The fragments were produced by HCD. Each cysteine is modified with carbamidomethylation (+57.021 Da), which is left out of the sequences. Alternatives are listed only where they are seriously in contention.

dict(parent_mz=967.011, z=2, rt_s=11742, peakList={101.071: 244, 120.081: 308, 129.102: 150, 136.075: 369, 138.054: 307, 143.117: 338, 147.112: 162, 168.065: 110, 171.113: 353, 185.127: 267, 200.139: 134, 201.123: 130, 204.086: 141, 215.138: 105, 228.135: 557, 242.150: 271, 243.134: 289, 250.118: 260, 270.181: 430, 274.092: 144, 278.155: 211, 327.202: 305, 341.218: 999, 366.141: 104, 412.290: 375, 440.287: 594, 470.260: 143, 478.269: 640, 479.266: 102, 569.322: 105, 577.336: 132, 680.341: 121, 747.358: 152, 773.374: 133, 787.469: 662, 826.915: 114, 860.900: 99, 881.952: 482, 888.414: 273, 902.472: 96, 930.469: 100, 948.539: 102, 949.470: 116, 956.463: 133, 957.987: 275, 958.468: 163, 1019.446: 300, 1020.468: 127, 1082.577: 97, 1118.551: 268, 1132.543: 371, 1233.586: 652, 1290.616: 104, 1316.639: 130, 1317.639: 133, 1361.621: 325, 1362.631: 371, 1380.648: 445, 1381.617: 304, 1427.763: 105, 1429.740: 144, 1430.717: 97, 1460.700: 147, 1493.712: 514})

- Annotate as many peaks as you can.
  129.102 = y1-H2O, 143.117 = a2, 147.112 = y1, 171.113 = b2, 201.123 = internal VT, 270.181 = internal VIG, 278.155 = y2, 341.218 = b4, 412.290 = a5, 440.287 = b5, 478.269 = y4, 577.336 = y5, 747.358 = y13²⁺, 787.469 = y7, 881.952 = y16²⁺, 930.469 = b9, 957.987 = prec-H2O²⁺, 1233.586 = y11, 1316.639 = y12-CH4SO, 1317.639 = y12-CH4SO+i, 1362.631 = y12-H2O, 1380.648 = y12, 1493.712 = y13

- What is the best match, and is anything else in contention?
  {"AVIGVLM(ox)DDTDPLVTVMK": "very strong, 99%"}

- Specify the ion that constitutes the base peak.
  At m/z 341.218 the ion is b4, which denotes the first 4 residues (AVIG), charge 1+.

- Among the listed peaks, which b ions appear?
  b2, b4, b5 and b9.

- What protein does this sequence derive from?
  26S proteasome regulatory subunit 4 (PSMC1, P62191), residues 158 to 175.

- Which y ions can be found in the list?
  y1, y2, y4, y5, y7, y11, y12, y13 and y16.